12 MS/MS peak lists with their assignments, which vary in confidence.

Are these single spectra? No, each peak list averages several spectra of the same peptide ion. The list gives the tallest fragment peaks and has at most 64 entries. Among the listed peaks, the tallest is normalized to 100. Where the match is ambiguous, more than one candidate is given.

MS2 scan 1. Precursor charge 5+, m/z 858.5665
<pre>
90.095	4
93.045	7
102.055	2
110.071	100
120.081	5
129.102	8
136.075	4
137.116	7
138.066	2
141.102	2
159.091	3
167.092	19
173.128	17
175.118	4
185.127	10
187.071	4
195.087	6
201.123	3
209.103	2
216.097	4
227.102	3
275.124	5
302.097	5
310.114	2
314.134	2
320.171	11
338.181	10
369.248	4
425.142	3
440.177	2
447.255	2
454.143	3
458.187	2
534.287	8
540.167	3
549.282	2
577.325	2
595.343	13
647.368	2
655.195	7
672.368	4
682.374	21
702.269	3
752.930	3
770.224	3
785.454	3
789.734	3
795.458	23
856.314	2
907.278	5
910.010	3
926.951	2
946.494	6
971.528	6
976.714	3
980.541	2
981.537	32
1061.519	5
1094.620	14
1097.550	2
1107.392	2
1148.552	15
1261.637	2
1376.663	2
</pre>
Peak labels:
imm E: 102.055
imm H: 110.071
imm F: 120.081
imm W: 159.091
a2: 173.128
y1: 175.118
b2: 201.123
internal HGD: 310.114
internal SPE: 314.134
b3-H2O: 320.171
b3: 338.181
y9-NH3^2: 534.287
y6: 672.368
y7: 785.454
y8: 971.528
Best match: SIHDDDDDHDHAEKSDEDHHHGDFNM[Oxidation]HLWLSPEIAR
Reliability: 0.60
Next best: nothing close

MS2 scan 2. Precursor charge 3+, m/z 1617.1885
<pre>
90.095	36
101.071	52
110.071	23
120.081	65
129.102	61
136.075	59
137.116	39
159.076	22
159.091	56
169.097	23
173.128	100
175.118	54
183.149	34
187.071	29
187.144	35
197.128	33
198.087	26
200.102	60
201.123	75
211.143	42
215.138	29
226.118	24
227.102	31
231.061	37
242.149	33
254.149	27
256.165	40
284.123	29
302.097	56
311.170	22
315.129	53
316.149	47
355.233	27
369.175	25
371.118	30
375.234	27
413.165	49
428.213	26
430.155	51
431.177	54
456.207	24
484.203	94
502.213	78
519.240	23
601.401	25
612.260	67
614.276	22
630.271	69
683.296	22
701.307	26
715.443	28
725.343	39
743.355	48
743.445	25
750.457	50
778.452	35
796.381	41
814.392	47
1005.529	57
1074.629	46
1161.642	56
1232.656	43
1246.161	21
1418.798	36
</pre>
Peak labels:
imm Q: 101.071
imm F: 120.081
imm Y: 136.075
internal AS: 159.076
internal PA: 169.097
a2: 173.128
y1: 175.118
internal DA: 187.071
internal LT-CO: 187.144
internal LT-H2O: 197.128
internal AQ: 200.102
b2: 201.123
internal LT: 215.138
internal DD: 231.061
internal QI: 242.149
internal ALA: 256.165
internal DDA: 302.097
internal DAQ: 315.129
b3: 316.149
internal ALAV: 355.233
y3: 375.234
b4-H2O: 413.165
internal DAQI: 428.213
internal DDAQ: 430.155
b4: 431.177
b5-H2O: 484.203
b5: 502.213
y5: 601.401
b6-H2O: 612.260
b6: 630.271
y6: 715.443
b7-H2O: 725.343
b7: 743.355
b8-H2O: 796.381
b8: 814.392
y9: 1074.629
y12: 1418.798
Best match: SLDDAQIALAVINTTYASQIGLTPAKDGIFVEDKESPYVNLIVTR
Reliability: 0.90
Next best: nothing close

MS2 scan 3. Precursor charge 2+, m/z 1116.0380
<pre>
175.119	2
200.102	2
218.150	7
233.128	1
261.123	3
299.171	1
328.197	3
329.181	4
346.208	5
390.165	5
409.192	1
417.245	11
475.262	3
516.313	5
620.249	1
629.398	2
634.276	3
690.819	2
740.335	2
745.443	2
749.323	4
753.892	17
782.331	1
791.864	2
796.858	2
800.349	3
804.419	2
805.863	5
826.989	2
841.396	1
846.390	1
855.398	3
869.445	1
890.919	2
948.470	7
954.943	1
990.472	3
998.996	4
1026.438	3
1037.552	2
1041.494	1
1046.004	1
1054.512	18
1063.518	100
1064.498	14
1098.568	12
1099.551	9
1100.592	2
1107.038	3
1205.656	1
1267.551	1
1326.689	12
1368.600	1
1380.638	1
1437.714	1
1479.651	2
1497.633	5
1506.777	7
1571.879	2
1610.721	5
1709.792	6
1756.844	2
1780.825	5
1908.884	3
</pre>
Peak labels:
y1: 175.119
b3: 409.192
y4: 475.262
b5-NH3: 634.276
b7: 869.445
y10: 1063.518
parent-H2O^2: 1107.038
b16: 1756.844
Best match: RHDEIFAAIN[Deamidated]AVSESDAQTR
Reliability: 0.90
Next best: nothing close

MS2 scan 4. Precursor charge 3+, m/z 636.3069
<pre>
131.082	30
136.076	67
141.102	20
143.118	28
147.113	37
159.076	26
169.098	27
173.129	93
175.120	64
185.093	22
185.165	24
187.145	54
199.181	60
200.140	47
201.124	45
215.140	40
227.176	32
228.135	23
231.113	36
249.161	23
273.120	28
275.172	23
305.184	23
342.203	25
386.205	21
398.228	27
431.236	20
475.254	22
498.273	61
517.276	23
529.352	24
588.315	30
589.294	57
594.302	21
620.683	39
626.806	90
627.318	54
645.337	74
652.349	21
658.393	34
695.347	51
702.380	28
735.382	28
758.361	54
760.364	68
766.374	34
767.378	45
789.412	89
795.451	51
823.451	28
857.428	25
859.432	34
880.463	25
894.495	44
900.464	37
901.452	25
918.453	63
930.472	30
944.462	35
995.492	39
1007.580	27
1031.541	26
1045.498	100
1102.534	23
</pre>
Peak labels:
a2: 131.082
y1: 147.113
b2: 159.076
y2: 275.172
y3-H2O: 386.205
y4: 475.254
y5: 589.294
y6: 702.380
y7: 789.412
y8: 918.453
y9: 1031.541
Best match: SAN[Deamidated]MTLEQLESLNAEQK
Reliability: 0.98
Next best: nothing close

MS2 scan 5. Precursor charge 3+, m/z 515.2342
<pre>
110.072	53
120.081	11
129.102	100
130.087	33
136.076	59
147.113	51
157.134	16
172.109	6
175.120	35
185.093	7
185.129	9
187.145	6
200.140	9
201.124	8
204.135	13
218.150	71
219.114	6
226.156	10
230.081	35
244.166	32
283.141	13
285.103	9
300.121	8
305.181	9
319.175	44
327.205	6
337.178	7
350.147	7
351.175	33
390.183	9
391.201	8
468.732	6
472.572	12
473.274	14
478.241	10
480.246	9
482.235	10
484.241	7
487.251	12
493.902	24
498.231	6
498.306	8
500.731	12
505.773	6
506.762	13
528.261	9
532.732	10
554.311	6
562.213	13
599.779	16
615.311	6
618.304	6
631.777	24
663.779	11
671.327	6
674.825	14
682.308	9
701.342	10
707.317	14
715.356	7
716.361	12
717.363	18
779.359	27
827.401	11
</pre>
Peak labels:
imm F: 120.081
y1-H2O: 129.102
y1-NH3: 130.087
y1: 147.113
y2-H2O: 200.140
y2-NH3: 201.124
y2: 218.150
internal PSD: 300.121
y7^2: 390.183
y4: 480.246
parent-CH4SO^3: 493.902
b9^2: 532.732
b5-CH4SO: 554.311
internal PSDFD: 562.213
b5: 618.304
b11^2: 663.779
y6: 682.308
b6-CH4SO: 701.342
y7: 779.359
Best match: RM[Oxidation]KGEM[Oxidation]PSDFDAK
Reliability: 0.99
Next best: nothing close

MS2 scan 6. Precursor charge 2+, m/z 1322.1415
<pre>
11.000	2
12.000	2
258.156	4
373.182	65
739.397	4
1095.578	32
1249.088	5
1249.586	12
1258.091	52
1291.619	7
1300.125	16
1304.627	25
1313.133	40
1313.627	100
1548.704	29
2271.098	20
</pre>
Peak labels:
b2: 258.156
b3: 373.182
y7: 739.397
y10: 1095.578
b24^2: 1249.088
b24^2 isotope: 1249.586
parent-H2O^2: 1313.133
parent-NH3^2: 1313.627
b15: 1548.704
y22: 2271.098
Best match: RTDAQNTAAYIGNGDRAETYTGGLK
Reliability: 0.60
Next best: nothing close

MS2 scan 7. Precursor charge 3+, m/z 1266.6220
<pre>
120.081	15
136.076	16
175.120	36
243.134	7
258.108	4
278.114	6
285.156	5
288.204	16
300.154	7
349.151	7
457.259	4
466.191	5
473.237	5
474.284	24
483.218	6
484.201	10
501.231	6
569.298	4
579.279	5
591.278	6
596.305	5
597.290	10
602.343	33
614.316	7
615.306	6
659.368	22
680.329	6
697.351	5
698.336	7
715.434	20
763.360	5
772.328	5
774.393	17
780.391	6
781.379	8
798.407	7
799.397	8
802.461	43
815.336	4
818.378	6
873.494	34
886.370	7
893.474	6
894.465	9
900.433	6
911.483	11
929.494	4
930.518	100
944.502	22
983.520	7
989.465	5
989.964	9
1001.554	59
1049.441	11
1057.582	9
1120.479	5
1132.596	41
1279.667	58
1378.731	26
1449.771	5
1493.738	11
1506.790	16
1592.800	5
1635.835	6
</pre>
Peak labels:
imm F: 120.081
imm Y: 136.076
y1: 175.120
internal LE: 243.134
internal EGA: 258.108
internal NGL: 285.156
y2: 288.204
internal LEG: 300.154
y3-NH3: 457.259
a5: 473.237
y3: 474.284
b5-H2O: 483.218
b5-NH3: 484.201
b5: 501.231
b6-H2O: 596.305
b6-NH3: 597.290
y4: 602.343
b6: 614.316
b7-H2O: 697.351
b7-NH3: 698.336
y5: 715.434
b8-H2O: 798.407
y6: 802.461
y7: 873.494
b9-H2O: 911.483
b9: 929.494
y8: 930.518
y9: 1001.554
y10: 1132.596
y11: 1279.667
y12: 1378.731
y13: 1449.771
y14: 1506.790
y15: 1635.835
Best match: SENGLLTTIAC[Carbamidomethyl]GPTGEVN[Deamidated]YALEGAVFMAGASIQWLR
Reliability: 0.99
Next best: nothing close

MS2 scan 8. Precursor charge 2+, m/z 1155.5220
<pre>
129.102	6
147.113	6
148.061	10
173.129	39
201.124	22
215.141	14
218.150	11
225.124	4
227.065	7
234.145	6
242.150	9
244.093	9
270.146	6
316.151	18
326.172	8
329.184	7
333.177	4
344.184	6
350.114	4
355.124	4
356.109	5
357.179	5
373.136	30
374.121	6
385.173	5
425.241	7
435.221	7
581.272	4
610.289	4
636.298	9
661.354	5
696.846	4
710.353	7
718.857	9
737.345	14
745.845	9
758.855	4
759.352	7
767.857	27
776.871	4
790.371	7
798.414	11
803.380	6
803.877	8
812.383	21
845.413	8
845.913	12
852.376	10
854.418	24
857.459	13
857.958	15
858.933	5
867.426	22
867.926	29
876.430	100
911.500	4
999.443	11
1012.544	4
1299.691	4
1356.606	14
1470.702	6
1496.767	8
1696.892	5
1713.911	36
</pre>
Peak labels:
y1-H2O: 129.102
y1: 147.113
a2: 173.129
b2: 201.124
y2: 234.145
b3: 316.151
b4-H2O: 385.173
y4: 435.221
y6: 636.298
y7: 737.345
y8: 852.376
y9: 999.443
y12: 1356.606
Best match: SLN[Deamidated]STSSYLTQQFDTSNSNSK
Reliability: 0.99
Next best: nothing close

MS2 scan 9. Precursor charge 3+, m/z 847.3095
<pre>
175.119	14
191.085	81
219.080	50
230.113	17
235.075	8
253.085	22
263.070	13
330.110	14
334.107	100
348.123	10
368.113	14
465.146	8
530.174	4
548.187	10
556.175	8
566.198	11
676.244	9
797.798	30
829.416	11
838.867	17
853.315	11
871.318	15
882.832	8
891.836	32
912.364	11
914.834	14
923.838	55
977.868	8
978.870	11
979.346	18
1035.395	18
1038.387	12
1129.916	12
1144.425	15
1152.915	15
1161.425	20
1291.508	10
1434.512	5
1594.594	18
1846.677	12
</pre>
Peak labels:
a2: 191.085
b2: 219.080
internal TQ: 230.113
y2-H2O: 235.075
y2: 253.085
internal DM[Oxidation]: 263.070
internal DMT-H2O: 330.110
b3: 334.107
internal DMT: 348.123
y3: 368.113
b4: 465.146
b5-H2O: 548.187
y5: 556.175
b5: 566.198
b6-H2O: 676.244
y17-CH4SO^2: 891.836
y17-H2O^2: 914.834
y17^2: 923.838
y18-H2O^2: 978.870
y18-NH3^2: 979.346
y19^2: 1038.387
b21^2: 1144.425
y21-NH3^2: 1152.915
y21^2: 1161.425
y13: 1434.512
y17: 1846.677
Best match: SMDMTQPEGEHSAHEGMEGMDM[Oxidation]S
Reliability: 0.90
Next best: nothing close

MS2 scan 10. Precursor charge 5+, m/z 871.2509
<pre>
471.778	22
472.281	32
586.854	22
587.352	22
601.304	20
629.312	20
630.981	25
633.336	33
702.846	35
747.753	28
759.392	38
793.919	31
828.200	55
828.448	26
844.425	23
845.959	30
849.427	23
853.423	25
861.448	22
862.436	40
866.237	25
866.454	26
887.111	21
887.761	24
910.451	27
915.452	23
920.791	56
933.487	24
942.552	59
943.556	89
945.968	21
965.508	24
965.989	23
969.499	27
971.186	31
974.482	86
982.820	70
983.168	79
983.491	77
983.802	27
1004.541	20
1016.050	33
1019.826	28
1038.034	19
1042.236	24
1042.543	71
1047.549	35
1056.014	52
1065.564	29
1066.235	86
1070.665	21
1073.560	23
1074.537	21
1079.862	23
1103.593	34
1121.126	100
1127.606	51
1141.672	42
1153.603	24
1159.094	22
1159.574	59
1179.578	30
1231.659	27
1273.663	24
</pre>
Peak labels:
b11-H2O^2: 629.312
b12^2: 702.846
y22^3: 747.753
b13^2: 759.392
y16^2: 793.919
b15-H2O^2: 844.425
b7: 853.423
y19^2: 965.508
b18-H2O^2: 965.989
y20^2: 1016.050
y10: 1070.665
y22^2: 1121.126
Best match: RISEETHHALTELSTN[Deamidated]AGYPITETLSGSGDLGQVLVDAIKK
Reliability: 0.60
Next best: nothing close

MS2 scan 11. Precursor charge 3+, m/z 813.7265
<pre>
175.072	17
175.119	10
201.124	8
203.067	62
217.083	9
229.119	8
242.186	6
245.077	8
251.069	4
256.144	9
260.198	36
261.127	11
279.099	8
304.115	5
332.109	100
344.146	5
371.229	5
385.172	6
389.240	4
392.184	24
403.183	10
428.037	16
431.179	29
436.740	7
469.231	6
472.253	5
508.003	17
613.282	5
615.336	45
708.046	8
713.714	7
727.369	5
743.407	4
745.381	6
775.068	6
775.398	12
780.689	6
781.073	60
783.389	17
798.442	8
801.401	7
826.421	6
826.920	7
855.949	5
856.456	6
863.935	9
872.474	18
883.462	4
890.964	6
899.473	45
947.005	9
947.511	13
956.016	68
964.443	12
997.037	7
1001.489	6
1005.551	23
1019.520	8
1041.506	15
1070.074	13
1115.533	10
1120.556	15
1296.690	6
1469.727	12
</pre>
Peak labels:
a2: 175.072
internal LS: 201.124
b2: 203.067
internal DE-CO: 217.083
internal EV: 229.119
y2-H2O: 242.186
internal DE: 245.077
y2: 260.198
a3: 304.115
b3: 332.109
internal DEV: 344.146
y3-H2O: 371.229
y3: 389.240
a4: 403.183
b4: 431.179
y7^2: 436.740
internal PEEI: 469.231
internal LSDR: 472.253
b6-H2O: 613.282
y5: 615.336
parent-H3PO4^3: 781.073
y14-H3PO4^2: 798.442
y15-H3PO4^2: 855.949
y15-H3PO4^2 isotope: 856.456
b16-H3PO4^2: 863.935
y7: 872.474
y16-H3PO4^2: 899.473
y17-H3PO4^2: 956.016
b9: 1001.489
y18-H3PO4^2: 1005.551
b19-H3PO4^2: 1041.506
y19-H3PO4^2: 1070.074
b10: 1115.533
b14-H3PO4: 1469.727
Best match: SDEVLSDRVNAS[Phospho]TLKEPEEIK
Reliability: 0.65
Next best: SDEVLSDRVNAST[Phospho]LKEPEEIK (0.30)
The peaks do not settle the modification site.

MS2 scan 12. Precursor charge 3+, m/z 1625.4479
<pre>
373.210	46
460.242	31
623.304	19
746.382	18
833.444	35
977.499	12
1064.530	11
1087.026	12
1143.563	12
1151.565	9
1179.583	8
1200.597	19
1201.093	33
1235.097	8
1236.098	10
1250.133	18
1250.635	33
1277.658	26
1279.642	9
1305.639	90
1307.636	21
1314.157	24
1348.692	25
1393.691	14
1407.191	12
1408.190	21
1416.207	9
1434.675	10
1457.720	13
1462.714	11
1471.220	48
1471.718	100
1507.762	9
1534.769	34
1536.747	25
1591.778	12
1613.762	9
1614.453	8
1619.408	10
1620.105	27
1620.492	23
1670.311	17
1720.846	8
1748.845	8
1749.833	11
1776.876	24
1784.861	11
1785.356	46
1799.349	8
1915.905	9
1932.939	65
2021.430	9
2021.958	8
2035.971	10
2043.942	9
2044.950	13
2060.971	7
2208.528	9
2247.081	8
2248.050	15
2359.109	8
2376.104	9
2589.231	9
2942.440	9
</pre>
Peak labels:
y3: 373.210
y4: 460.242
y5: 623.304
b7: 746.382
y7: 833.444
y9: 977.499
y10: 1064.530
b22^2: 1087.026
b23^2: 1143.563
y11: 1151.565
b24^2: 1201.093
b25^2: 1250.635
b12: 1277.658
y13: 1305.639
b13: 1348.692
y14: 1434.675
b28-H2O^2: 1462.714
b28^2: 1471.718
b14: 1534.769
b15: 1591.778
y32^2: 1613.762
b33^2: 1670.311
b34^2: 1720.846
y18: 1748.845
y18 isotope: 1749.833
b18: 1776.876
b35^2: 1785.356
y36^2: 1799.349
y20-NH3: 1915.905
y20: 1932.939
b41^2: 2021.430
b41^2 isotope: 2021.958
b21: 2035.971
y21-NH3: 2043.942
y21-NH3 isotope: 2044.950
y21: 2060.971
y22: 2247.081
y22 isotope: 2248.050
y25: 2589.231
b28: 2942.440
Best match: RISNSTSPTSFVAWGGGAGTTHLN[Deamidated]VQWQPSGGVTEPGSSGSPIYSPEK
Reliability: 0.70
Next best: RISNSTSPTSFVAWGGGAGTTHLNVQWQ[Deamidated]PSGGVTEPGSSGSPIYSPEK (0.30)
The peaks do not settle the modification site.

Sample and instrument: Sample species: Escherichia coli. The method of fragmentation was HCD.